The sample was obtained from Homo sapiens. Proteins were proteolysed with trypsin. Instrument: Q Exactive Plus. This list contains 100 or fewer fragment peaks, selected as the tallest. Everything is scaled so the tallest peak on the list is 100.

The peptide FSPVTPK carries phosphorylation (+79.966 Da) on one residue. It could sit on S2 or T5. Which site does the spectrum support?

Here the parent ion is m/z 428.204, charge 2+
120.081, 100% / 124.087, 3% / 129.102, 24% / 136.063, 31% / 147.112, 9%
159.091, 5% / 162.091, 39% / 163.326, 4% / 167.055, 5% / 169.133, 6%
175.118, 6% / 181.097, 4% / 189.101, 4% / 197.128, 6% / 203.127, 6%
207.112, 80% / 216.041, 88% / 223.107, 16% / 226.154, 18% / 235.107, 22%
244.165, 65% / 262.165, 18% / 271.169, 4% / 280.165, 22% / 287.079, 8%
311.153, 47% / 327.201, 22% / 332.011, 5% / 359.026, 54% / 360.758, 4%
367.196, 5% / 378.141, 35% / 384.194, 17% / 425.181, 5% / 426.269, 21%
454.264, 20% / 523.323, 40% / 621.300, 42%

Assigned site T5: FSPVT(ph)PK. ion(s): b2 at 235.107, y5++ at 311.153 and y5 at 621.300 | fits: T5 | does not fit: S2.

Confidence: secure
Peak identities: 120.081 [immonium F] | 207.112 [a2] | 244.165 [y2] | 311.153 [y5++] | 621.300 [y5] | 523.323 [y5-H3PO4] | 378.141 [int. PVT(ph)] | 129.102 [y1-H2O] | 327.201 [y3-H3PO4] | 235.107 [b2] | 426.269 [y4-H3PO4] | 262.165 [y5-H3PO4++] | 226.154 [y2-H2O] | 147.112 [y1] | 197.128 [int. PV] | 169.133 [int. PV-CO] | 425.181 [y3]